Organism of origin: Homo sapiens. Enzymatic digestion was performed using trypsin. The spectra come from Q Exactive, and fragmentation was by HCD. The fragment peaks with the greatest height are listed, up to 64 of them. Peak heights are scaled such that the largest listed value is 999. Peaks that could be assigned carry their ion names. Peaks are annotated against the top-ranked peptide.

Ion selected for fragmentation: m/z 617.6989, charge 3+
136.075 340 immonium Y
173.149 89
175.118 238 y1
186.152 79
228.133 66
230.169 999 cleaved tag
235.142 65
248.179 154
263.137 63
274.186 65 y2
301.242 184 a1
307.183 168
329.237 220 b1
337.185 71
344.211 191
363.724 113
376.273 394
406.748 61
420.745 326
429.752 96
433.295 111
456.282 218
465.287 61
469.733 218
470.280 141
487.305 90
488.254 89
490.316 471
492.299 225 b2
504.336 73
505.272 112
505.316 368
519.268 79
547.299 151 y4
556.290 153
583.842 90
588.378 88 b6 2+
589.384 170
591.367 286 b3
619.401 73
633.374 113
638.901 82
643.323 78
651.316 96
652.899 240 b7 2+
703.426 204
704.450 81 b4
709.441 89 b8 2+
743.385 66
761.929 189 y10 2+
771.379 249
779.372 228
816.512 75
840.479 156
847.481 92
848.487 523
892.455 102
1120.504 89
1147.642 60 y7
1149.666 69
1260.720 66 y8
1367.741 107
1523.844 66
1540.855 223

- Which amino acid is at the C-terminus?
  Arginine, R.

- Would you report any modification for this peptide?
  Yes. Modification(s): a TMT 6/10/11-plex tag on the N-terminus, a TMT 6/10/11-plex tag on K6 and carbamidomethylation on C9.

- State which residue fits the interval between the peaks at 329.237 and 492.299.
  A gap of 163.062 fits tyrosine (Y), residue mass 163.063.

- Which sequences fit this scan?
  (tmt)-VYVINK(tmt)EIC(cam)VR (confidence 90%)
Looks chimeric with: (tmt)-NPDSQYGELIEK(tmt), 3+, precursor 617.66. Ions: y1 376.27, y2 505.32, b3 556.29, b4 643.32, b5 771.38, b8 1120.50